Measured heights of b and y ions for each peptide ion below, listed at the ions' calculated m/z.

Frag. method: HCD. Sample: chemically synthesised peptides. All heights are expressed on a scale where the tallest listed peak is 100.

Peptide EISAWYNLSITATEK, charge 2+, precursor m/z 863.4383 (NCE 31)
147.113 14 y1
243.134 29 b2
330.166 10 b3
377.203 27 y3
401.203 10 b4
448.240 22 y4
549.288 65 y5
587.282 7 b5
662.372 20 y6
749.404 59 y7
862.488 29 y8
976.531 58 y9
1139.594 100 y10
1325.674 45 y11
1396.711 15 y12
1483.743 22 y13

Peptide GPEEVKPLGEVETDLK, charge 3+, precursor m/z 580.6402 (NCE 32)
147.113 46 y1
155.081 86 b2
260.197 100 y2
284.124 36 b3
375.224 6 y3
413.167 20 b4
425.737 3 b8++
476.271 31 y4
512.235 15 b5
518.769 4 b10++
550.795 39 y10++
605.314 50 y5
614.843 37 y11++
640.330 6 b6
664.377 11 y12++
704.383 38 y6
728.898 25 y13++
737.383 5 b7
793.420 56 y14++
833.425 11 y7
850.467 4 b8
890.447 49 y8
907.488 5 b9
1003.531 13 y9
1036.531 20 b10
1100.583 92 y10
1228.678 5 y11

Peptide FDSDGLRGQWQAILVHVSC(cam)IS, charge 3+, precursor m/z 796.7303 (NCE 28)
106.050 30 y1
110.071 68 immonium H
219.134 42 y2
263.103 100 b2
350.135 14 b3
488.728 11 b9++
565.265 18 y5
581.767 25 b10++
645.797 50 b11++
681.315 63 b12++
702.324 55 y6
737.857 25 b13++
794.399 16 b14++
801.392 46 y7
912.463 73 b16++
914.476 53 y8
961.997 48 b17++
962.515 60 y17++
976.448 51 b9
1005.513 38 b18++
1020.028 13 y18++
1027.560 37 y9
1063.544 40 y19++
1085.529 53 b19++
1098.598 41 y10
1121.058 14 y20++
1162.528 38 b10
1226.656 12 y11
1361.623 25 b12
1474.707 13 b13
1587.791 10 b14
1686.860 18 b15

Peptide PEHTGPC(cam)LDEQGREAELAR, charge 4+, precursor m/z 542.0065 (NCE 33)
175.119 9 y1
246.156 6 y2
310.145 3 b6++
359.240 3 y3
364.162 5 b3
390.161 20 b7++
451.246 10 y8++
465.209 4 b4
504.216 15 b9++
515.275 20 y9++
522.231 18 b5
548.598 11 y14+++
579.797 34 y10++
601.288 5 y16+++
619.283 3 b6
637.310 100 y11++
693.852 54 y12++
773.868 23 y13++
779.314 11 b7
850.905 6 y15++

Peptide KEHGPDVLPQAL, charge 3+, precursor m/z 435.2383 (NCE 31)
132.102 77 y1
203.139 39 y2
332.656 11 b6++
382.190 31 b7++
395.204 4 b3
428.250 3 y4
438.732 77 b8++
487.259 12 b9++
551.288 9 b10++
664.305 9 b6
763.373 40 b7
876.457 100 b8

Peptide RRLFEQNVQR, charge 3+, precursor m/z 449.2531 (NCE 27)
157.108 9 b2++
175.119 50 y1
213.650 4 b3++
303.178 19 y2
351.706 33 b5++
402.246 22 y3
415.735 13 b6++
472.757 55 b7++
516.289 37 y4
517.275 6 y8++
522.291 44 b8++
586.320 80 b9++
595.325 41 y9++
644.347 100 y5
773.390 9 y6
920.458 5 y7